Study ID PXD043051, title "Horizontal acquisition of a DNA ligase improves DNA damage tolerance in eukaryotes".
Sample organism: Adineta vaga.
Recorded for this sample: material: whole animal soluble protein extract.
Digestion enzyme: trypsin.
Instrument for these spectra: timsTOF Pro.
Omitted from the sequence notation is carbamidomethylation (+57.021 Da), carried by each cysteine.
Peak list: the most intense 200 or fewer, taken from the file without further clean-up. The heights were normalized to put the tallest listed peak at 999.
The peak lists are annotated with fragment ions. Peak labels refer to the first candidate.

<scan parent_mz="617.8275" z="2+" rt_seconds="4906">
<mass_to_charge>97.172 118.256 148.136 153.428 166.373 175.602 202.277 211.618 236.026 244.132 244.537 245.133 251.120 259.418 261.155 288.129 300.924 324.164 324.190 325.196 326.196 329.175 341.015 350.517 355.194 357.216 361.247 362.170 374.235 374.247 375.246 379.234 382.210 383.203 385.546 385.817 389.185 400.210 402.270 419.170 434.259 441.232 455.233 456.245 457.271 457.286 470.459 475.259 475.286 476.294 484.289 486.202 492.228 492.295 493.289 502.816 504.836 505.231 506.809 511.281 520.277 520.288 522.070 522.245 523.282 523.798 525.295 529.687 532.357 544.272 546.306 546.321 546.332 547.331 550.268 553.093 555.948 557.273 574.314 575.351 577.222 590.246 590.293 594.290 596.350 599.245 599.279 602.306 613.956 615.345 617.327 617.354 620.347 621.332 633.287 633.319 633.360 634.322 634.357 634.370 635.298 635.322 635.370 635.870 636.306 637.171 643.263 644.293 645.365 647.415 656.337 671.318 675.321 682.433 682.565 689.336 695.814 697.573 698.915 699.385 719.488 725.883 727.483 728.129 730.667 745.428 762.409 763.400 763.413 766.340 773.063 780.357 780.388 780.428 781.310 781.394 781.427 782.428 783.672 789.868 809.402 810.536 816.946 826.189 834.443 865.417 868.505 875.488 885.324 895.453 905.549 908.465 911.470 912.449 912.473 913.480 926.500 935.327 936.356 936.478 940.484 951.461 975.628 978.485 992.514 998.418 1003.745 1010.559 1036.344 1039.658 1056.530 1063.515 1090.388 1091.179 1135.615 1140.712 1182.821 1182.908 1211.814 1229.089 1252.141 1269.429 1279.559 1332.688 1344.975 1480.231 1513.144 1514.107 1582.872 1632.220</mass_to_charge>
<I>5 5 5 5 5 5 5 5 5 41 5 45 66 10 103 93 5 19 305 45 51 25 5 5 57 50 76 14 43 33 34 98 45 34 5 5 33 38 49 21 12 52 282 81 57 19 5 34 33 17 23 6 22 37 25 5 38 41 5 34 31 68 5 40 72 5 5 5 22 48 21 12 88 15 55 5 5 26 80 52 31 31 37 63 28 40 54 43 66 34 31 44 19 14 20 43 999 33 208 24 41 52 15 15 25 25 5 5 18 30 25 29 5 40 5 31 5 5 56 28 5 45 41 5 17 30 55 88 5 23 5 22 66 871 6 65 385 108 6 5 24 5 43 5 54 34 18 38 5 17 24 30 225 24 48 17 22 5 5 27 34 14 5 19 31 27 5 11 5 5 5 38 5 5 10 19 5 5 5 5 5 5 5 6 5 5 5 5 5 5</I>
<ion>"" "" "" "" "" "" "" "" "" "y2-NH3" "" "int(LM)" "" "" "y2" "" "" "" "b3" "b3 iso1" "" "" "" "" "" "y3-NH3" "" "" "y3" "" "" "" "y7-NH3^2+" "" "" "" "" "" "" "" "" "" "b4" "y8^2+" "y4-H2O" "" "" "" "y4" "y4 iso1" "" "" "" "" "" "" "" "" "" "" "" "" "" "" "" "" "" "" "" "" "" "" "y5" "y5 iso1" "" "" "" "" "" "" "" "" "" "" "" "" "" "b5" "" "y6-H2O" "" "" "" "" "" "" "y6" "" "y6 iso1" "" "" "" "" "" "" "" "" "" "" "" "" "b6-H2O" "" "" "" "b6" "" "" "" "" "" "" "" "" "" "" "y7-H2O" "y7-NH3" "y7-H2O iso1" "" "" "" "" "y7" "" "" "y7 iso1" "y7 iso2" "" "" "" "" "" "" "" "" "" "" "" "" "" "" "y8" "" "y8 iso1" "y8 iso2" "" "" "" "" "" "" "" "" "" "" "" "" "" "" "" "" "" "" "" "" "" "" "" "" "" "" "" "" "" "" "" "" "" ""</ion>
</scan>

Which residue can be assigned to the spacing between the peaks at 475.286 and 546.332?
The observed gap, 71.046, agrees with the residue mass of alanine (A), 71.037.

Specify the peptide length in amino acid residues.
The peptide has 11 residues.

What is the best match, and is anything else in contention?
[Gln->pyro-Glu]-QVLMFSATLNK
ID confidence: 0.99

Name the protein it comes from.
RNA helicase (IZO911_LOCUS38827, A0A815KAV6, Adineta steineri), residues 234 to 244; it is shared, with other genes numbering 2.

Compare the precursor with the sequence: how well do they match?
That is an error of -1.9 ppm, since the calculated m/z is 617.8286.

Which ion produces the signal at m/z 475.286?
That's y4 at m/z 475.286, in other words the last 4 residues (TLNK), charge 1+.

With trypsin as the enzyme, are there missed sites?
There are none.